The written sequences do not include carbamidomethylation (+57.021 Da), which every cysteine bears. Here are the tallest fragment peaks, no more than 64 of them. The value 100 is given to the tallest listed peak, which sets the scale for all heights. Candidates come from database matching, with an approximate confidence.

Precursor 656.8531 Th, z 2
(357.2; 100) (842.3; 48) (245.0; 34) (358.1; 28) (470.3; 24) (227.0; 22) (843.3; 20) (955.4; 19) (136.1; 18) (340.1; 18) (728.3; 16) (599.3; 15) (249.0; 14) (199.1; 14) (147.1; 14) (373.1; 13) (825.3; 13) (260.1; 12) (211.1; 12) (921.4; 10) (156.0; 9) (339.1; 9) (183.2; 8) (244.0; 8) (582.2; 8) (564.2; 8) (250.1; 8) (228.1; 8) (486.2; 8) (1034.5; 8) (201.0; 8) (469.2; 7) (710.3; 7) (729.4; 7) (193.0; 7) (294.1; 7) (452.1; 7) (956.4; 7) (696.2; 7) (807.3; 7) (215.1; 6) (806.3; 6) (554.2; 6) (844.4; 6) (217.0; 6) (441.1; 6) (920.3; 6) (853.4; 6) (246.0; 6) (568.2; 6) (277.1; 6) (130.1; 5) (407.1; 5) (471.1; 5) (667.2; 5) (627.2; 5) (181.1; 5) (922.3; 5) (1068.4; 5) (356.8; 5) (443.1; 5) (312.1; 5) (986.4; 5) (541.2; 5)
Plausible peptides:
1. EDLLNEELPLK, probability 99%
Formula: C58H97N13O21; Monoisotopic mass: 1311.6922 Da; Explained intensity: 55%; Bond coverage: 9 of 10; Protein match: SSU ribosomal protein S1P (Tery_4663, Q10VU3); Protein positions: 157-167; Organism: Trichodesmium erythraeum; Neutral mass: 1311.692 Da
Peaks accounted for:
(357.2; 100) [y3] (842.3; 48) [y7] (245.0; 34) [b2] (358.1; 28) [b3] (470.3; 24) [y4] (227.0; 22) [b2-H2O] (843.3; 20) [n/a] (955.4; 19) [y8] (136.1; 18) [n/a] (340.1; 18) [b3-H2O or y3-NH3] (728.3; 16) [y6] (599.3; 15) [y5] (249.0; 14) [n/a] (199.1; 14) [n/a] (147.1; 14) [y1] (373.1; 13) [n/a] (825.3; 13) [b7-H2O or y7-NH3] (260.1; 12) [y2] (211.1; 12) [n/a] (921.4; 10) [n/a] (156.0; 9) [n/a] (339.1; 9) [y3-H2O] (183.2; 8) [n/a] (244.0; 8) [n/a] (582.2; 8) [n/a] (564.2; 8) [n/a] (250.1; 8) [n/a] (228.1; 8) [n/a] (486.2; 8) [n/a] (1034.5; 8) [n/a] (201.0; 8) [n/a] (469.2; 7) [n/a] (710.3; 7) [y6-H2O] (729.4; 7) [y6 iso1] (193.0; 7) [n/a] (294.1; 7) [n/a] (452.1; 7) [n/a] (956.4; 7) [b8] (696.2; 7) [b6-H2O] (807.3; 7) [n/a] (215.1; 6) [n/a] (806.3; 6) [n/a] (554.2; 6) [n/a] (844.4; 6) [n/a] (217.0; 6) [a2] (441.1; 6) [n/a] (920.3; 6) [n/a] (853.4; 6) [n/a] (246.0; 6) [n/a] (568.2; 6) [b5-NH3] (277.1; 6) [n/a] (130.1; 5) [n/a] (407.1; 5) [n/a] (471.1; 5) [n/a] (667.2; 5) [n/a] (627.2; 5) [n/a] (181.1; 5) [n/a] (922.3; 5) [n/a] (1068.4; 5) [n/a] (356.8; 5) [n/a] (443.1; 5) [a4] (312.1; 5) [n/a] (986.4; 5) [n/a] (541.2; 5) [n/a]

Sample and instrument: The biological source of the sample is Trichodesmium erythraeum IMS101. Sample details: strain: IMS101. For digestion, trypsin was used. What were the spectra measured on? Orbitrap Fusion. Fragment masses are of low resolution, good to about 0.5 m/z.